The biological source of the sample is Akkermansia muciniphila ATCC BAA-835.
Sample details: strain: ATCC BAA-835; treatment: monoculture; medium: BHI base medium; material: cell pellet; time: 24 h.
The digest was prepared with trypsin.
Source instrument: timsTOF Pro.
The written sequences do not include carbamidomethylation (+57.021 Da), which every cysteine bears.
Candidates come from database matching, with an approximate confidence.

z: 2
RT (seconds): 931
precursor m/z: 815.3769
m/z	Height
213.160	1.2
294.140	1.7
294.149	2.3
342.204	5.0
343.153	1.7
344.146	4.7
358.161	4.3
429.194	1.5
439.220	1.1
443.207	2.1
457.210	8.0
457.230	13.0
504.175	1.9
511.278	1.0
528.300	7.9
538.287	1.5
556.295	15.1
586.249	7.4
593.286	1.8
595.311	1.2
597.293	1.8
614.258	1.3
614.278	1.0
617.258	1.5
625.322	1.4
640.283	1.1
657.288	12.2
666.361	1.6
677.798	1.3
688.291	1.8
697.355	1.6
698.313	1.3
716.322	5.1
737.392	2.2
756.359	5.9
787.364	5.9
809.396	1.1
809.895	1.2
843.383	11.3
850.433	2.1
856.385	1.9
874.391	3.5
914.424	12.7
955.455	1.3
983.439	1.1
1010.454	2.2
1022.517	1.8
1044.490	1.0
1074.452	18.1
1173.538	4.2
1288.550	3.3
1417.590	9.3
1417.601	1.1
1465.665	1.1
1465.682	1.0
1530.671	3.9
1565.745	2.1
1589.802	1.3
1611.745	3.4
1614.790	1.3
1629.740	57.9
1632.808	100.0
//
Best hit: VLEDVCASVAEYM(ox)K
Assignment confidence: 99%
Modified residues: oxidation on M13 | Molecular formula: C69H112N16O25S2 | Bond coverage: 12 of 13 | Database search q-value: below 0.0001 | Protein match: N-acetylglucosamine-6-phosphate deacetylase (Amuc_0948, B2UQP5) | Protein's organism: Akkermansia muciniphila | Precursor neutral mass: 1628.739 Da
Annotated peaks: precursor at 1629.740; y9 at 1074.452; b5 at 556.295; b4 at 457.230; y8 at 914.424; y5 at 657.288; y7 at 843.383; y3 at 457.210; a5 at 528.300; y4 at 586.249; y6 at 756.359; b7 at 787.364; b6 at 716.322; b3 at 342.204; int. EDV at 344.146; int. LED at 358.161; b11 at 1173.538; y13 at 1530.671; b8 at 874.391; y11 at 1288.550; y2 at 294.149; y9-CH4SO at 1010.454; b8-H2O at 856.385; int. EDVC at 504.175; y5-CH4SO at 593.286; b5-H2O at 538.287; b9-H2O at 955.455; b6-H2O at 698.313; b2 at 213.160; b4-H2O at 439.220; y12 at 1417.601; b10 at 1044.490